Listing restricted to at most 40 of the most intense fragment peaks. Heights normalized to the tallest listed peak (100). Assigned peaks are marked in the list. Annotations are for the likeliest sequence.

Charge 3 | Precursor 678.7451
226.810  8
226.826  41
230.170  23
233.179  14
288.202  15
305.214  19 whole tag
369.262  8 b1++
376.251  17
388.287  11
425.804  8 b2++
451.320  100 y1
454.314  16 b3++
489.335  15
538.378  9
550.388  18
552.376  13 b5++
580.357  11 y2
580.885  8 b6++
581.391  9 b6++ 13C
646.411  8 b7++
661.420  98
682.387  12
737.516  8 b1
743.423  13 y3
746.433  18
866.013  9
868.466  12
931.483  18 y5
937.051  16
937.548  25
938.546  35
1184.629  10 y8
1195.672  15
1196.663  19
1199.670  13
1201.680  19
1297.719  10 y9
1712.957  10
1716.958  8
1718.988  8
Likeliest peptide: [TMTpro]-K[TMTpro]LGPVGMYEK[TMTpro] (confident, 99%)
Modified residues: a TMTpro tag on the N-terminus, a TMTpro tag on K1 and a TMTpro tag on K10; Precursor mass error: -1.5 ppm; Explained intensity: 35%; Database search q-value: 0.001; Protein match: UDP-N-acetylenolpyruvoylglucosamine reductase (murB, P61433); Location: 285-294; Protein's organism: Bdellovibrio bacteriovorus; Precursor neutral mass: 2033.213 Da; Order not shown by the fragments: P4-V5

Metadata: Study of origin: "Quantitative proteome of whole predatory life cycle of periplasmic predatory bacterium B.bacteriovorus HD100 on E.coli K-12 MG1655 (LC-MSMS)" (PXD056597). Sample source (organism): Bdellovibrio bacteriovorus HD100. Recorded for this sample: strain: HD100 and K-12 MG1655; material: cell pellet; genotype: wild type; medium: Ca/HEPES buffer. The protease used was trypsin. For these measurements the instrument was Orbitrap Fusion Lumos.